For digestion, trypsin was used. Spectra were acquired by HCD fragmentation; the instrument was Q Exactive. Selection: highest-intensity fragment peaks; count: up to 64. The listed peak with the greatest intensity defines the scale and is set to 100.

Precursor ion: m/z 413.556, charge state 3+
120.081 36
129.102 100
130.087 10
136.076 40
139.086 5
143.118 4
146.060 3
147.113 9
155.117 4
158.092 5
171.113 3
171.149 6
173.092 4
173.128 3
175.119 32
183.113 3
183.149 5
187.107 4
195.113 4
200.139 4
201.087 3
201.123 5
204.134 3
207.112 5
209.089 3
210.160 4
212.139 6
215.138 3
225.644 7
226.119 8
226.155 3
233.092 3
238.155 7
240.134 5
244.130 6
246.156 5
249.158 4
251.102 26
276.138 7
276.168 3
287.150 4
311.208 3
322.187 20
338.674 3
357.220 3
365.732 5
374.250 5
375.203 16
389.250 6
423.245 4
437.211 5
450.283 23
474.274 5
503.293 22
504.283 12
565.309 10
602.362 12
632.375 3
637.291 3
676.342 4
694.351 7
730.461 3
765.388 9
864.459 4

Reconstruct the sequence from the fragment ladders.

The precursor at m/z 413.556, charge 3+, has a neutral mass of 1237.646 Da.

y fragments, read from the C-terminus, starting with one water and one proton (19.018):
y1 147.113: +128.095 = K
y3 450.283: +303.170 = possibly F + R (order not shown)
y4 565.309: +115.026 = D
y5 694.351: +129.042 = E
y6 765.388: +71.037 = A
y7 864.459: +99.071 = V
From the end of the y ladder to the whole peptide (MH+): 374.19 = unidentified residues

Reading the b ions from the N-terminus, with a proton (1.007) as the start:
b2 276.138: +275.131 = possibly F + Q, or K + M(+15.99) (order not shown)
b3 375.203: +99.065 = V
b4 474.274: +99.071 = V

Result: <gap 275.131>VVAED<gap 303.170>K, incomplete where a mass is shown.

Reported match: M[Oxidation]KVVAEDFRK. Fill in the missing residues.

275.131 = M[Oxidation]K (calculated 275.130)
303.170 = FR (calculated 303.170)
Its calculated mass is 1237.649 Da, and the precursor gives 1237.646.

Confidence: 99%
Ions assigned: 120.081 -> immonium F | 129.102 -> y1-H2O | 130.087 -> y1-NH3 | 147.113 -> y1 | 212.139 -> b2-CH4SO | 225.644 -> y3++ | 276.138 -> b2 | 311.208 -> b3-CH4SO | 338.674 -> y5-H2O++ | 375.203 -> b3 | 450.283 -> y3 | 474.274 -> b4 | 565.309 -> y4 | 676.342 -> y5-H2O | 694.351 -> y5 | 765.388 -> y6 | 864.459 -> y7